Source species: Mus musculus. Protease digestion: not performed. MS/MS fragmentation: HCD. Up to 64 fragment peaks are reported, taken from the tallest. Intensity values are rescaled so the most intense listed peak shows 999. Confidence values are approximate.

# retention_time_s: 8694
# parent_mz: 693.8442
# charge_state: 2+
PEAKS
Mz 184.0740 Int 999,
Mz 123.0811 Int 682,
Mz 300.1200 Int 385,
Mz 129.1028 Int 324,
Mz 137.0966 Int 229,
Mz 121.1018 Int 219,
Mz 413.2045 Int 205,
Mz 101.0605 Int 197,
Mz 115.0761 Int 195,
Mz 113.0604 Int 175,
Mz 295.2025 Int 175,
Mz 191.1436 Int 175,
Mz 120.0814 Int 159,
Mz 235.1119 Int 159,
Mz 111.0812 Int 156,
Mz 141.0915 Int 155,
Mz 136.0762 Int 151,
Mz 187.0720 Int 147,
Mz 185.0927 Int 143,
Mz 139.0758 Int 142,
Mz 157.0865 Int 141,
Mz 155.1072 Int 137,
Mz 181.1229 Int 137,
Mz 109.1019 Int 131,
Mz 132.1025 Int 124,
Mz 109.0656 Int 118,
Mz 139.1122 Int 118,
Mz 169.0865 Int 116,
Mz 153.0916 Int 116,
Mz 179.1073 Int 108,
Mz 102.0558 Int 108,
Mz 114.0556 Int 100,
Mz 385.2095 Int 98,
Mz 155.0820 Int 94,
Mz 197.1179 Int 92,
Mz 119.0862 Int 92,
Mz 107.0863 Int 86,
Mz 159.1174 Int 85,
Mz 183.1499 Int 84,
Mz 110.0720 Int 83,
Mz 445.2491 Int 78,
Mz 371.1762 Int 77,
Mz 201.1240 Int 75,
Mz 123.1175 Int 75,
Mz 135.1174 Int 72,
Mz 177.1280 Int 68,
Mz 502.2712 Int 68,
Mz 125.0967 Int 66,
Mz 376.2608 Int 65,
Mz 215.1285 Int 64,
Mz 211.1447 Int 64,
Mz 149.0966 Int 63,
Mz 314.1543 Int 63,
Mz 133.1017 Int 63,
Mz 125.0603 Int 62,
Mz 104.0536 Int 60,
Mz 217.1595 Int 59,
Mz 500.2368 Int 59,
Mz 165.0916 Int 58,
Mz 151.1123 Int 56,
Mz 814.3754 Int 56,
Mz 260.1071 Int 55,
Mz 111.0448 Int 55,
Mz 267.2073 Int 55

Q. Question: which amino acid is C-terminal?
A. Leucine or isoleucine (L/I).

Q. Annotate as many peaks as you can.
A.
b1: 114.06
y1: 132.10
b2: 185.09
y2: 235.11
b3: 300.12
a4: 385.21
b4: 413.20
y4: 445.25
b5: 500.24
y5: 502.27
b7: 814.38

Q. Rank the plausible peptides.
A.
* [Acetyl]-AADISQWAGPLCL, confident, 99%